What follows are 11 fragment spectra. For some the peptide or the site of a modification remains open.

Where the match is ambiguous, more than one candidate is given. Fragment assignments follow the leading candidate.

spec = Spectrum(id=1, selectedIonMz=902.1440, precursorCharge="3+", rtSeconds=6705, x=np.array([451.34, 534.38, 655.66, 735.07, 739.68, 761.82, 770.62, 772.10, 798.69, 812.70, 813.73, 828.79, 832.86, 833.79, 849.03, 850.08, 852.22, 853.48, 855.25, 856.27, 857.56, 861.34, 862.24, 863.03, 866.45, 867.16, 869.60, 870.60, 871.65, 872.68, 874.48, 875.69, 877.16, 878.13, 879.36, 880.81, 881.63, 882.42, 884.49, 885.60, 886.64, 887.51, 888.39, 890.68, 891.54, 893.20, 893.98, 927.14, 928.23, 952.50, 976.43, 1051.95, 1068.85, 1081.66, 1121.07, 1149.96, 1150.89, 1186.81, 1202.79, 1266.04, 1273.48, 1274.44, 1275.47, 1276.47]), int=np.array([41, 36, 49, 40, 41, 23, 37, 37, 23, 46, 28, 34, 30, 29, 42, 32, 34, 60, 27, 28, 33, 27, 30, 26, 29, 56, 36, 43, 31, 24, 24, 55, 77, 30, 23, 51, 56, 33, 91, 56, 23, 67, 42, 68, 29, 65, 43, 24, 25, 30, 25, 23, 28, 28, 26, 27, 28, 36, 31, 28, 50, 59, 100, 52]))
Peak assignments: y7 853.48, y8 +V 952.50, y9 +E 1081.66, b4 2+ 534.38, b6 2+ +LE 655.66, b9 2+ +SVQ 812.70, b17 2+ 1266.04, y15 2+ or b10 2+ 877.16
Call: (tmtpro)-K(tmtpro)SQDLESVQEVGGSYWQR
Match probability: 90%
Alternative assignments: none close
Monoisotopic mass: 2703.4113 Da; Share of listed intensity explained: 14%; Cleavages seen: 6 of 17; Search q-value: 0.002

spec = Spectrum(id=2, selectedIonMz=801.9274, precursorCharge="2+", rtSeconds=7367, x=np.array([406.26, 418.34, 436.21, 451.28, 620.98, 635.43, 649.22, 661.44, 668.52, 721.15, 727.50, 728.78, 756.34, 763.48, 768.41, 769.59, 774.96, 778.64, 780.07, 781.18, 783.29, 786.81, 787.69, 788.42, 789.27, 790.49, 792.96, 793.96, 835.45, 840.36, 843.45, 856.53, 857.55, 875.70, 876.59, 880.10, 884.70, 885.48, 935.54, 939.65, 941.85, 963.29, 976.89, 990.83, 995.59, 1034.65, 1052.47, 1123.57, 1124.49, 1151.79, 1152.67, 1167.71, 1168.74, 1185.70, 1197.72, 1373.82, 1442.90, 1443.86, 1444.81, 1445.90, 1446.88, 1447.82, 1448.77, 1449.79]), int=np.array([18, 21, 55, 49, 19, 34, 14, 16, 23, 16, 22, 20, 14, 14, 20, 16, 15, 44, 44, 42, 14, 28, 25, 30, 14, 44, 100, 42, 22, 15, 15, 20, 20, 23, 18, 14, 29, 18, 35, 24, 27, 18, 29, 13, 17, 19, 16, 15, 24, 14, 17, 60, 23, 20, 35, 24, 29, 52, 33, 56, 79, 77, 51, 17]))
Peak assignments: y3 +C(cam)TR 436.21, y8 935.54, y10 +YV 1197.72, b1 +(tmtpro)-T 406.26, b3 +YV 668.52, b6 +GTL 939.65, b8 +LD 1167.71, y3-H2O 418.34, y9 or b7-H2O 1034.65, precursor-H2O 2+ 792.96, b8 M+1 1168.74
Call: (tmtpro)-TYVGTLLDC(cam)TR
Match probability: 98%
Alternative assignments: none close
Monoisotopic mass: 1601.8408 Da; Share of listed intensity explained: 23%; Cleavages seen: 4 of 10; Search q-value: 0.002

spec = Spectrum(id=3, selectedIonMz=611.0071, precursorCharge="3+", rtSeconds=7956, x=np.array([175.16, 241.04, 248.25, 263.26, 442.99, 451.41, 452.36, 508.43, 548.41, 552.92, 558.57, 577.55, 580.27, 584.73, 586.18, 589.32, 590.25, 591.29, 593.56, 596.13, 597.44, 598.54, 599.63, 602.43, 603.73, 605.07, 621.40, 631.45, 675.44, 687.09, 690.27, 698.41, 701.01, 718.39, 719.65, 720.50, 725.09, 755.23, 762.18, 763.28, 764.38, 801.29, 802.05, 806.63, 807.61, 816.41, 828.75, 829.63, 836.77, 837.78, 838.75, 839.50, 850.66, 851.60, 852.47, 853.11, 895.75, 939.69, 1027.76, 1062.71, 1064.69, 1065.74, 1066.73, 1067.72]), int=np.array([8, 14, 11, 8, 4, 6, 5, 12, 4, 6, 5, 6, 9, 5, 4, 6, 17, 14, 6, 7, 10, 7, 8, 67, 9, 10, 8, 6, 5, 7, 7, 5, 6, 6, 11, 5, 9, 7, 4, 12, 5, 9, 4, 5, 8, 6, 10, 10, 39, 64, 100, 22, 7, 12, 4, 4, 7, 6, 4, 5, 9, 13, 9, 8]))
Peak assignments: y1 +R 175.16, y4 +MHF 590.25, y6 +PE 816.41, y8 2+ +K(tmtpro)M 690.27, b2 2+ +(tmtpro)-FK(tmtpro) 442.99, b3 2+ +M 508.43, b5 2+ +PE 621.40, b6 2+ +M 687.09, b8 2+ +HF 828.75, precursor-H2O 3+ 605.07
Call: (tmtpro)-FK(tmtpro)MPEMHFR
Match probability: 90%
Alternative assignments: none close
Monoisotopic mass: 1829.9930 Da; Share of listed intensity explained: 12%; Cleavages seen: 6 of 8; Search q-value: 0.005

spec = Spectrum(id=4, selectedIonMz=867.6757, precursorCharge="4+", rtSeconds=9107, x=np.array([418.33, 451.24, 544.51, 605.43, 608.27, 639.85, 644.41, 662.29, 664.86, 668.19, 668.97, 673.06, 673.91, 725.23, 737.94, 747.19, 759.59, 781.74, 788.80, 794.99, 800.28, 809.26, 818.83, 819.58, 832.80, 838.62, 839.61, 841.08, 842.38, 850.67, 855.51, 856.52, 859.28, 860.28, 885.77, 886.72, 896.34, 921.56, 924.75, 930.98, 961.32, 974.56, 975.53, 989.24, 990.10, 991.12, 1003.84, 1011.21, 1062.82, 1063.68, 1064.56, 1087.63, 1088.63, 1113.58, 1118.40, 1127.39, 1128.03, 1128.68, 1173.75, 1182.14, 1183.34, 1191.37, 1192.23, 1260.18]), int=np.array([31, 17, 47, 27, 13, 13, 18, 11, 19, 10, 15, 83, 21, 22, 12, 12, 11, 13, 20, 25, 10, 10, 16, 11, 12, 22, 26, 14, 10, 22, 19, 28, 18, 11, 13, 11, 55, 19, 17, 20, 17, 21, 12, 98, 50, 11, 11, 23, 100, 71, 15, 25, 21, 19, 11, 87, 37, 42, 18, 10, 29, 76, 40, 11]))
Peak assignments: y11 2+ 639.85, y13 2+ +IG 725.23, y14 2+ +L 781.74, y15 2+ +N 838.62, y16 2+ +D 896.34, y17 2+ +W 989.24, y18 2+ +F 1062.82, y19 2+ +E 1127.39, y20 2+ +Q 1191.37, b1 +(tmtpro)-L 418.33, b3 +PE 644.41, b6 +SEN 974.56, b7 +L 1087.63, b9 2+ +QE 673.06, b18 2+ 1173.75, b6 M+1 975.53, b7 M+1 1088.63
Call: (tmtpro)-LPESENLQEFWDNLIGGVDMVTDDDRR
Match probability: 99%
Alternative assignments: none close
Monoisotopic mass: 3466.6636 Da; Share of listed intensity explained: 43%; Cleavages seen: 13 of 26; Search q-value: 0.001

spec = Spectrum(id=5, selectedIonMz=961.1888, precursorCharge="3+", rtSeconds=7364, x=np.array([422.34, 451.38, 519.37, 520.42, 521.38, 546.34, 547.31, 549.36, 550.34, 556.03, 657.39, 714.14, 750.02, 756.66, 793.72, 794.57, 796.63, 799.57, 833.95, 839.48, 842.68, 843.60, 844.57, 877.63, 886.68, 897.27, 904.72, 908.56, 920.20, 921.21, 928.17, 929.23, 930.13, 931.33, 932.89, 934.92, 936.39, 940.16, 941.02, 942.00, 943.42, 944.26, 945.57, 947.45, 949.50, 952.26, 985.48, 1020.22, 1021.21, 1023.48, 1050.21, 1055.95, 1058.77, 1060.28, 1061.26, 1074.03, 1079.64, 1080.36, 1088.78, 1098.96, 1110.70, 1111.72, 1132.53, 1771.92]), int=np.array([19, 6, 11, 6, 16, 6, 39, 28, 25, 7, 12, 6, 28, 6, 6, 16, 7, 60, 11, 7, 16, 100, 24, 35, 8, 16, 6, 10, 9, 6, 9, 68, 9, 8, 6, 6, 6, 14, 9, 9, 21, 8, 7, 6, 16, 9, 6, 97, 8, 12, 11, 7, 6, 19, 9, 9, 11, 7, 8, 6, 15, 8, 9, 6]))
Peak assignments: y1 +K(tmtpro) 451.38, y5 843.60, y5 2+ 422.34, y8 +PAV 1110.70, y8 2+ 556.03, y16 2+ 940.16, b7 1132.53, b11 2+ 750.02, b12 2+ +V 799.57, b14 +SS 1771.92, b14 2+ 886.68, b15 2+ +P 934.92, b17 2+ +AV 1020.22, b6-H2O 985.48, b13-H2O 2+ 833.95, b14-H2O 2+ 877.63, y5 M+1 844.57, y8 M+1 1111.72
Call: (tmtpro)-MPDEPEEPVVAVSSPAVPPPTK(tmtpro)
Match probability: 60%
Alternative assignments: something unlisted (prob. 40%)

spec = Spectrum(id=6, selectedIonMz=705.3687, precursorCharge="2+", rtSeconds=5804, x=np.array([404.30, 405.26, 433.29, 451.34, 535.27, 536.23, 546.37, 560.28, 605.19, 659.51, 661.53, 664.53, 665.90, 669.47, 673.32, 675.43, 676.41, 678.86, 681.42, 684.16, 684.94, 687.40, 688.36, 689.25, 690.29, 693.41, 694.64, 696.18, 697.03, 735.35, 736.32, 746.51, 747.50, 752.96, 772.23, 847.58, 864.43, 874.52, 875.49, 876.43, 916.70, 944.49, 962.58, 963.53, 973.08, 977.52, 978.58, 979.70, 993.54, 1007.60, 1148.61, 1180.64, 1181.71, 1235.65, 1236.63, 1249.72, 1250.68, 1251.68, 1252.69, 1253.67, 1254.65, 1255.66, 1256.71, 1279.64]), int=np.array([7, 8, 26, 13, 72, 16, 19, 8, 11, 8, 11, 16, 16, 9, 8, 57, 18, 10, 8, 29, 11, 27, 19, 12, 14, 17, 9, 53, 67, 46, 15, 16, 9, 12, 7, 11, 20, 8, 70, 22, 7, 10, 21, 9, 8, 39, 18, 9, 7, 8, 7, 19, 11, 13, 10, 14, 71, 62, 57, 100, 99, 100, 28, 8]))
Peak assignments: y4 535.27, y6 +AE 735.35, y7 +E 864.43, y8 +L 977.52, b1 +(tmtpro)-Q 433.29, b2 +L 546.37, b3 +E 675.43, b4 +A 746.51, b5 +E 875.49, b6 +S 962.58, b7 +W 1148.61, b8 +S 1235.65, b6-H2O 944.49, a1 405.26, precursor-H2O 2+ 696.18, y4 M+1 536.23, b3 M+1 676.41, y6 M+1 736.32, b4 M+1 747.50, b5 M+1 876.43, b6 M+1 963.53, y8 M+1 978.58, b8 M+1 1236.63
Call: (tmtpro)-QLEAESWSR
Match probability: 99%
Alternative assignments: none close
Monoisotopic mass: 1408.7271 Da; Share of listed intensity explained: 38%; Cleavages seen: 8 of 8; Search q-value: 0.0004

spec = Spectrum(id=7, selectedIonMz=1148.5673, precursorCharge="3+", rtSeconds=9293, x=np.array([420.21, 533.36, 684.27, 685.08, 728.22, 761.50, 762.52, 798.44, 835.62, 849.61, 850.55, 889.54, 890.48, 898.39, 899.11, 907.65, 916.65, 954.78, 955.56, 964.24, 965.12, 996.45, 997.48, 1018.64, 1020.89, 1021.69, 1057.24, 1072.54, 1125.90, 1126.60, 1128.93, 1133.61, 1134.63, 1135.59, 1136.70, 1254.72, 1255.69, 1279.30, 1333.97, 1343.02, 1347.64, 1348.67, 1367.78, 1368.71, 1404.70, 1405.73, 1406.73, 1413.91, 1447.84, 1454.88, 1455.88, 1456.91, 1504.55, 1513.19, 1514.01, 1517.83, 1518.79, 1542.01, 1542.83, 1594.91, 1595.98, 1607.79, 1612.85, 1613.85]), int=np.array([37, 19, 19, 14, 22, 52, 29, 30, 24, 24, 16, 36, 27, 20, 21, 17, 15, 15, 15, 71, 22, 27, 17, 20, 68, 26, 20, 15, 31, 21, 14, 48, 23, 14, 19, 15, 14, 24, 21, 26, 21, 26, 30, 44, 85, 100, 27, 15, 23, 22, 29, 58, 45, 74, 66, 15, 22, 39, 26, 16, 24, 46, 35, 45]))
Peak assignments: y4 420.21, y5 +L 533.36, y7 +DL 761.50, y9 +GA 889.54, y10 +E 1018.64, y11 +D 1133.61, y13 +DV 1347.64, y14 +G 1404.70, y15 +I 1517.83, y19 2+ 916.65, b5 849.61, b8 +FEE 1254.72, b9 +L 1367.78, b10 +S 1454.88, b12 +SA 1612.85, b16 2+ 964.24, b17 2+ +I 1020.89, b12-H2O 1594.91, y17-H2O 2+ or b13 2+ 835.62, b15 2+ or y19-H2O 2+ 907.65, y30 2+ or b27 2+ 1513.19, y7 M+1 762.52, b5 M+1 850.55, y11 M+1 1134.63, b8 M+1 1255.69
Call: (tmtpro)-NTESLFEELSSAGSGLIGDVDEGADLLGMGR
Match probability: 99%
Alternative assignments: none close
Monoisotopic mass: 3442.6734 Da; Share of listed intensity explained: 43%; Cleavages seen: 14 of 30; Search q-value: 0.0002

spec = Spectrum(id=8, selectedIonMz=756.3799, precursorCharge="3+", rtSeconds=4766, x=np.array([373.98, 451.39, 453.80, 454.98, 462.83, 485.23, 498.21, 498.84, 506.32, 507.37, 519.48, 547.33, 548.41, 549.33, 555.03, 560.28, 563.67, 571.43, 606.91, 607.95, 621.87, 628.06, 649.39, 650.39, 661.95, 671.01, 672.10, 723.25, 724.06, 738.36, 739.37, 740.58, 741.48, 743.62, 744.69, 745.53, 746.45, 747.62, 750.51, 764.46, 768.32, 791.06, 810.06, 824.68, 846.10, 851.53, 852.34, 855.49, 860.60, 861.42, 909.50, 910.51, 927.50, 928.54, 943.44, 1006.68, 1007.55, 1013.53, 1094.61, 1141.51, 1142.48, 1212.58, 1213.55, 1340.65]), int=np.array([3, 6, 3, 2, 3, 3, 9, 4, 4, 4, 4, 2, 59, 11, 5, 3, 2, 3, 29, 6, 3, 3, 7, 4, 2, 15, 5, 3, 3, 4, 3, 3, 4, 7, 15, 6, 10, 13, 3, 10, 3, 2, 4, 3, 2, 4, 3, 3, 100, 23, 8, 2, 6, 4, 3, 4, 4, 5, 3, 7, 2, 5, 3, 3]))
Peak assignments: y1 +K(tmtpro) 451.39, y2 +P 548.41, y3 +T 649.39, y4 +D 764.46, y5 +Y 927.50, b4 768.32, b5 +S 855.49, b7 +SA 1013.53, b8 +Q 1141.51, b9 +A 1212.58, b9 2+ 606.91, b10 +Q 1340.65, b10 2+ 671.01, b13 2+ +YDT 860.60, y4-H2O 746.45, b7-H2O 2+ 498.21, y2 M+1 549.33, y3 M+1 650.39, y5 M+1 928.54, b8 M+1 1142.48, b9 M+1 1213.55
Call: (tmtpro)-TDSC(cam)SSAQAQYDTPK(tmtpro)
Match probability: 99%
Alternative assignments: none close
Monoisotopic mass: 2266.1033 Da; Share of listed intensity explained: 61%; Cleavages seen: 10 of 14; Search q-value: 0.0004

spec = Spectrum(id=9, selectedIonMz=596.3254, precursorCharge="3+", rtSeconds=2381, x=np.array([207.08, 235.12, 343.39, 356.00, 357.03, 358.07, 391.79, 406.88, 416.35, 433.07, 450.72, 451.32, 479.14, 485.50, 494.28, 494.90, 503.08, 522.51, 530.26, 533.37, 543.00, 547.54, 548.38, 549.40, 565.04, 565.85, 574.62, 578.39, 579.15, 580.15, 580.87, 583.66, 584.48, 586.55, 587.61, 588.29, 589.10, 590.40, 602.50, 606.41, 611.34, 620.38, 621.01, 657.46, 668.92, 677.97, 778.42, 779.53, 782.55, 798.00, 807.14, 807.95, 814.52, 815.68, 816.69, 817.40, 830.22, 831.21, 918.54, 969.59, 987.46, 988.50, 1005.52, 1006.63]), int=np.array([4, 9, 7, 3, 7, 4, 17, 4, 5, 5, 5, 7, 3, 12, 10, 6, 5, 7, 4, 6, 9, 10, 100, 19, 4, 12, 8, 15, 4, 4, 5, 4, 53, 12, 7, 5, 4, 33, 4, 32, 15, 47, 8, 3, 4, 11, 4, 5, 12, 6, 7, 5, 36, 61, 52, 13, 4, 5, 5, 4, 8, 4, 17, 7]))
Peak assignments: y1 +K(tmtpro) 451.32, y2 +P 548.38, y4 +PH 782.55, y4 2+ 391.79, y7 2+ +SSS 522.51, y8 2+ +S 565.85, y10 2+ +SH 677.97, b3 +(tmtpro)-QSH 657.46, b5 2+ +SS 416.35, b6 +S 918.54, b7 +S 1005.52, b9 2+ +PH 620.38, b7-H2O 987.46, b7-H2O 2+ 494.28, b8-H2O 2+ 543.00, b9-H2O 2+ 611.34, precursor-H2O 3+ 590.40, y2 M+1 549.40, b7 M+1 1006.63
Call: (tmtpro)-QSHSSSSPHPK(tmtpro)
Match probability: 99%
Alternative assignments: none close
Monoisotopic mass: 1785.9619 Da; Share of listed intensity explained: 42%; Cleavages seen: 8 of 10; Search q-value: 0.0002

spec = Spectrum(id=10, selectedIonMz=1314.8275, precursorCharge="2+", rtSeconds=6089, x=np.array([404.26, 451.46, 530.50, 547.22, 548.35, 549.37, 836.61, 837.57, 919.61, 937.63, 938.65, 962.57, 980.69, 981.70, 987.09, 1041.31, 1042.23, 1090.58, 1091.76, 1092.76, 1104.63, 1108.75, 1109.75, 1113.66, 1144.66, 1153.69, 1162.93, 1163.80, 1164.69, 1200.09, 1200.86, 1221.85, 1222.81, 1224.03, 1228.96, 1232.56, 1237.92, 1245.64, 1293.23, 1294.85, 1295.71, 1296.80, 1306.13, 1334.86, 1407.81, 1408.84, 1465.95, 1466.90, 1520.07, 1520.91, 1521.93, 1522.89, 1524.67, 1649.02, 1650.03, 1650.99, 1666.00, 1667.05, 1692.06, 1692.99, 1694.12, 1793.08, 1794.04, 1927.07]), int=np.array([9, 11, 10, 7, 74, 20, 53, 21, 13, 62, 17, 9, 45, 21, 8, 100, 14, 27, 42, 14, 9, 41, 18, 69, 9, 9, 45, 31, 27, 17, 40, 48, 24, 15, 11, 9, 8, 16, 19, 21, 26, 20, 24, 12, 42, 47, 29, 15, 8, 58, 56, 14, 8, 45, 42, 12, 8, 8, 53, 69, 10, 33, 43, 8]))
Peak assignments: y1 +K(tmtpro) 451.46, y2 +P 548.35, y3 +K(tmtpro) 980.69, y4 +Q 1108.75, y5 +I 1221.85, y6 +I 1334.86, y7 +M 1465.95, y9 +PE 1692.06, y10 +T 1793.08, y11 2+ +K(tmtpro) 1113.66, b1 +(tmtpro)-V 404.26, b2 +K(tmtpro) 836.61, b3 +T 937.63, b6 +PEM 1294.85, b7 +I 1407.81, b8 +I 1520.91, b9 +Q 1649.02, b10 2+ +K(tmtpro) 1041.31, y4-NH3 1091.76, b3-H2O 919.61, precursor-H2O 2+ 1306.13, y2 M+1 549.37, b2 M+1 837.57, b3 M+1 938.65, y3 M+1 981.70, y4-NH3 M+1 1092.76, y4 M+1 1109.75, y5 M+1 1222.81, y7 M+1 1466.90, b8 M+1 1521.93, b9 M+1 1650.03, y10 M+1 1794.04
Call: (tmtpro)-VK(tmtpro)TPEMIIQK(tmtpro)PK(tmtpro)
Match probability: 99%
Alternative assignments: none close
Monoisotopic mass: 2627.6554 Da; Share of listed intensity explained: 67%; Cleavages seen: 10 of 11; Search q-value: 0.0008

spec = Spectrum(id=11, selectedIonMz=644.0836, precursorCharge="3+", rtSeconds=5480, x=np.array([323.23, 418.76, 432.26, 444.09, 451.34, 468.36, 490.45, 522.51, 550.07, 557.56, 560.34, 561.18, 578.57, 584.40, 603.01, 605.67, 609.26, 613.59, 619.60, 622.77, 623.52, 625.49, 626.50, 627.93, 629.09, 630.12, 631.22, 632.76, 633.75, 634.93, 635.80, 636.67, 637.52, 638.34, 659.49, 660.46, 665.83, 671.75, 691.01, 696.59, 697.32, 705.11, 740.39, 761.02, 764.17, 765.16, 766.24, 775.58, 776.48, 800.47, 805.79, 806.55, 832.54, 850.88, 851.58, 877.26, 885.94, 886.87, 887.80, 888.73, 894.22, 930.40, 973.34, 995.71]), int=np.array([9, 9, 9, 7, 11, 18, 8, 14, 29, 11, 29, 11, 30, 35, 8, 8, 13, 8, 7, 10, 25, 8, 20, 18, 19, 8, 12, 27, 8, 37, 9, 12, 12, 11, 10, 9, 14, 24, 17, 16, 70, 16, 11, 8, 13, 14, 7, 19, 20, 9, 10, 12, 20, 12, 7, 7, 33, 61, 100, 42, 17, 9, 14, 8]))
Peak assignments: y1 +K(tmtpro) 451.34, y2 +A 522.51, y5 +PGV 775.58, y6 +G 832.54, y7 +Y 995.71, y9 2+ +K(tmtpro)V 764.17, b2 2+ +(tmtpro)-VK(tmtpro) 418.76, b3 2+ +V 468.36, b4 2+ +Y 550.07, b5 2+ +G 578.57, b8 2+ +PGV 705.11, b9 2+ +A 740.39
Call: (tmtpro)-VK(tmtpro)VYGPGVAK(tmtpro)
Match probability: 99%
Alternative assignments: none close
Monoisotopic mass: 1929.2233 Da; Share of listed intensity explained: 17%; Cleavages seen: 7 of 9; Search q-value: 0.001

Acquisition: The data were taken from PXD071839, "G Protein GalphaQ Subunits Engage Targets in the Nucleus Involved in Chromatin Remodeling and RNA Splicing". Sample source (organism): Homo sapiens. Proximity labeling screen to identify signaling partners of the G protein alpha subunit Galphaq in HEK293A cells using TurboID fused to wild-type or constitutively active (Q209L) Galphaq, with a plasma membrane-targeted TurboID-CaaX as a non-specific control, each in triplicate. Biotinylated proteins were captured by streptavidin and quantified by TMT10plex multiplexed LC-MS/MS. Biotin labeling (500 µM, 1 h), streptavidin pulldown, on-bead trypsin digestion, TMT10plex labeling, high-pH reversed-phase fractionation into 8 fractions; nano-LC C18 on Orbitrap Fusion with multinotch SPS-MS3; Proteome Discoverer 2.4. Conditions of this sample: strain: HEK293A; material: cells; extract: streptavidin pulldown of biotinylated proteins; multiplexed conditions: Galphaq(Q209L)-TurboID, Galphaq(wild type)-TurboID, TurboID-CaaX control. Proteins were proteolysed with trypsin. These are CID spectra acquired on Orbitrap Fusion. Low-resolution MS/MS; allow 0.5 m/z on fragment masses.